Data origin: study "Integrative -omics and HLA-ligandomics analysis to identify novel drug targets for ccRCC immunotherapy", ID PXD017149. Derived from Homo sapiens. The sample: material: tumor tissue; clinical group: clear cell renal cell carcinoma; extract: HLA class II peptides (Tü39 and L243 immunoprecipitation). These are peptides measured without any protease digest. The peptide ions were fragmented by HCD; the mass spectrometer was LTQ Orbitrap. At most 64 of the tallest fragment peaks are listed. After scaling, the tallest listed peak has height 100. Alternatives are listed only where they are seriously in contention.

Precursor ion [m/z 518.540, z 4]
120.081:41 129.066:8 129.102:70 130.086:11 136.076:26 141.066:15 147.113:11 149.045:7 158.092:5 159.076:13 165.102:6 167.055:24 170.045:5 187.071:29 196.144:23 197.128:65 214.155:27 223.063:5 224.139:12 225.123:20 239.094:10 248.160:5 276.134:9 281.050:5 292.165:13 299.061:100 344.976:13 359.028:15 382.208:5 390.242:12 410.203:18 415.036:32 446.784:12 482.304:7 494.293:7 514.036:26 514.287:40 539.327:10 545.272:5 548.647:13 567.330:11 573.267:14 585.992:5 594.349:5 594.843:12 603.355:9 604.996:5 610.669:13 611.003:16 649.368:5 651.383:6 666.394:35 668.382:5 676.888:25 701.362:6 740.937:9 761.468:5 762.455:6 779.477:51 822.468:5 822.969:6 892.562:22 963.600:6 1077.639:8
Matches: {"QLGEYKFQNALLVRYTK": "very strong, 99%"}
Formula: C96H151N25O26 | Theoretical neutral mass: 2070.1262 Da | Precursor neutral mass: 2070.131 Da
Assignments: 120.08 imm F, 129.10 y1-H2O, 130.09 y1-NH3, 136.08 imm Y, 147.11 y1, 159.08 int(GE-CO), 187.07 int(GE), 214.16 a2, 224.14 b2-H2O, 225.12 b2-NH3, 248.16 y2, 276.13 int(FQ), 292.17 int(YK), 390.24 y6 2+, 410.20 b4-H2O, 446.78 y7 2+, 482.30 y8 2+, 494.29 y12 3+, 514.04 parent-H2O 4+, 514.29 parent-NH3 4+, 539.33 y9 2+, 548.65 y13 3+, 567.33 y4, 573.27 b5-H2O, 594.35 y10-H2O 2+, 594.84 y10-NH3 2+, 603.36 y10 2+, 610.67 y15 3+, 611.00 y15 3+ iso1, 649.37 y5-NH3, 666.39 y5, 676.89 y11 2+, 701.36 b6-H2O, 740.94 y12 2+, 761.47 y6-H2O, 762.46 y6-NH3, 779.48 y6, 822.47 y13 2+, 822.97 y13 2+ iso1, 892.56 y7, 963.60 y8, 1077.64 y9